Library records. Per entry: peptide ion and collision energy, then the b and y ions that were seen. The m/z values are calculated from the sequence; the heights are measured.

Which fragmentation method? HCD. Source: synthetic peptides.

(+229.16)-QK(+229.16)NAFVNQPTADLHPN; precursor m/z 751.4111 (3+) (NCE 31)
133.061|3 y1
230.114|100 y2
367.172|12 y3
415.268|4 b3++
432.714|4 y8++
450.787|12 b4++
480.257|14 y4
524.321|32 b5++
573.855|30 b6++
595.283|2 y5
630.877|28 b7++
694.906|88 b8++
715.487|1 b2
743.433|18 b9++
767.368|2 y7
793.956|10 b10++
829.475|6 b11++
864.421|13 y8
886.988|92 b12++
943.530|37 b13++
1012.060|11 b14++
1047.635|4 b5
1106.522|3 y10
1146.703|3 b6
1260.746|3 b7
1388.805|3 b8

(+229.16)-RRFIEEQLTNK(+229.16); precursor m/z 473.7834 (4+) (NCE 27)
245.663|3 y2++
296.187|7 y3++
354.208|3 b6+++
376.276|27 y1
396.894|62 b7+++
434.589|22 b8+++
466.287|3 b5++
468.272|21 b9+++
490.319|86 y2
506.286|3 b10+++
530.809|11 b6++
591.366|40 y3
594.838|100 b7++
651.380|45 b8++
701.904|6 b9++
704.450|2 y4

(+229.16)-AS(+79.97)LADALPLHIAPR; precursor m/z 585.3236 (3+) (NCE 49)
175.119|92 y1
272.172|50 y2
297.180|51 y5++
301.207|48 b1
343.209|76 y3
456.293|100 y4
468.206|16 b2
581.290|10 b3
593.352|60 y5
652.327|12 b4
706.436|23 y6
767.354|48 b5
803.489|50 y7
838.391|17 b6

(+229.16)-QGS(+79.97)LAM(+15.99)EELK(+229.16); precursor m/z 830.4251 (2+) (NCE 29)
358.229|76 b1
376.276|100 y1
415.250|44 b2
483.262|4 y6++
489.360|72 y2
582.249|8 b3
618.402|39 y3
747.445|33 y4
766.370|30 b5
894.480|19 y5
913.405|6 b6
965.518|23 y6
1042.448|5 b7
1078.602|26 y7
1171.490|9 b8
1284.574|9 b9

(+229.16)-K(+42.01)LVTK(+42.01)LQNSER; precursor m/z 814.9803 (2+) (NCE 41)
175.119|58 y1
304.162|7 y2
391.194|8 y3
400.276|100 b1
505.237|7 y4
513.360|51 b2
612.428|32 b3
633.295|7 y5
713.476|22 b4
746.379|8 y6
883.581|16 b5
916.485|3 y7
996.665|6 b6
1017.532|11 y8
1116.601|5 y9
1229.685|11 y10

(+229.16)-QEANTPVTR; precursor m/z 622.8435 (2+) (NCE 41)
175.119|100 y1
276.167|11 y2
358.229|43 b1
472.288|29 y4
487.271|38 b2
558.308|37 b3
672.351|59 b4
758.416|36 y7
773.399|45 b5
887.458|36 y8

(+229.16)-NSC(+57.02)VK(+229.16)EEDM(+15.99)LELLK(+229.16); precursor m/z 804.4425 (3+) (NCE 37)
344.213|14 b1
376.276|57 y1
431.245|6 b2
489.360|31 y2
524.305|10 b5++
588.826|15 b6++
591.276|13 b3
602.444|27 y3
653.347|16 b7++
690.344|9 b4
710.861|100 b8++
731.486|18 y4
840.920|3 b10++
844.570|13 y5
905.442|12 b11++
961.984|3 b12++
1018.526|6 b13++
1047.602|2 b5
1420.714|4 b8

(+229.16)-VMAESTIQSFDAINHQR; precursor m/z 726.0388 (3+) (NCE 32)
175.119|15 y1
220.622|2 y3++
277.643|3 y4++
303.178|15 y2
329.239|7 b1
334.185|2 y5++
369.704|13 y6++
427.217|7 y7++
440.236|17 y3
460.279|10 b2
500.752|8 y8++
531.316|18 b3
544.268|13 y9++
554.279|40 y4
608.297|6 y10++
660.359|37 b4
664.839|5 y11++
667.363|23 y5
715.363|2 y12++
738.401|47 y6
747.391|32 b5
758.879|2 y13++
848.439|100 b6
853.427|54 y7
961.523|40 b7
1000.496|34 y8
1001.499|21 b16++
1087.528|72 y9
1176.613|5 b9
1215.587|39 y10
1328.671|4 y11
1438.708|3 b11
1509.746|2 b12

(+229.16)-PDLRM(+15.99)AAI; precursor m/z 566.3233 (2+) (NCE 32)
132.102|11 y1
203.139|18 y2
274.176|2 y3
356.221|22 b4++
429.739|21 b5++
442.250|100 b2
465.257|35 b6++
500.776|84 b7++
555.334|4 b3
577.313|3 y5
690.397|31 y6
711.435|4 b4
858.471|2 b5
929.508|2 b6
1000.545|3 b7

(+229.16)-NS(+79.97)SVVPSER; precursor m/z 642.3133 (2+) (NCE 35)
175.119|96 y1
244.627|1 y4++
344.213|35 b1
391.194|5 y3
488.246|100 y4
511.211|16 b2
587.315|45 y5
686.383|12 y6
697.312|22 b4
773.415|52 y7
796.380|53 b5
940.414|3 y8
980.465|6 b7
1109.508|5 b8